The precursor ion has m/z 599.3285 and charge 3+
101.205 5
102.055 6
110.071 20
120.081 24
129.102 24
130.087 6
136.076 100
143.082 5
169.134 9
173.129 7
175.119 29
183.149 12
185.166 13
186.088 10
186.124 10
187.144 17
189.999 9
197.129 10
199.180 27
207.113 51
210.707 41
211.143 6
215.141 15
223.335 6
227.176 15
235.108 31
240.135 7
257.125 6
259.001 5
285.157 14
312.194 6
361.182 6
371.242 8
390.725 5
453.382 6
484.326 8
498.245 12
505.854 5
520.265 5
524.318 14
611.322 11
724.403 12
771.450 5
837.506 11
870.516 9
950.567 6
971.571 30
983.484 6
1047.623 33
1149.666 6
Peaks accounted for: 175.119 -> y1 +R | 361.182 -> y3 +GE | 498.245 -> y4 +H | 611.322 -> y5 +L | 724.403 -> y6 +I | 837.506 -> y7 +L | 950.567 -> y8 +L | 1047.623 -> y9 +P | 524.318 -> y9++ | 235.108 -> b2 +YA | 207.113 -> a2 | 143.082 -> internal AA | 183.149 -> internal PL-CO | 186.088 -> internal AN | 199.180 -> internal LL-CO | 211.143 -> internal PL | 227.176 -> internal LL | 257.125 -> internal AAN | 285.157 -> internal ANV | 102.055 -> imm(E) | 110.071 -> imm(H) | 136.076 -> imm(Y)
Best match: YAANVETPLLILHGER (prob. 99%)
Modifications: none; Intensity explained: 59%; Bond coverage: 9 of 15; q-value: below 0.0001; Source protein: Uncharacterized peptidase YuxL (yuxL, P39839)

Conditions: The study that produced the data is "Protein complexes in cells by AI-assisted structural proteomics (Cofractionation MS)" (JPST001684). Origin (species): Bacillus subtilis subsp. subtilis str. 168. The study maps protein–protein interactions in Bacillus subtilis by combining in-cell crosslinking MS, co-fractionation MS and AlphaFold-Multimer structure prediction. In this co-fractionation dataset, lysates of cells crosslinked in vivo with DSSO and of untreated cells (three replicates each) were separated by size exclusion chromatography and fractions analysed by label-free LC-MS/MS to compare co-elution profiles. Conditions of this sample: strain: 168. Proteins were subjected to digestion with trypsin. Mass spectrometer: Q Exactive.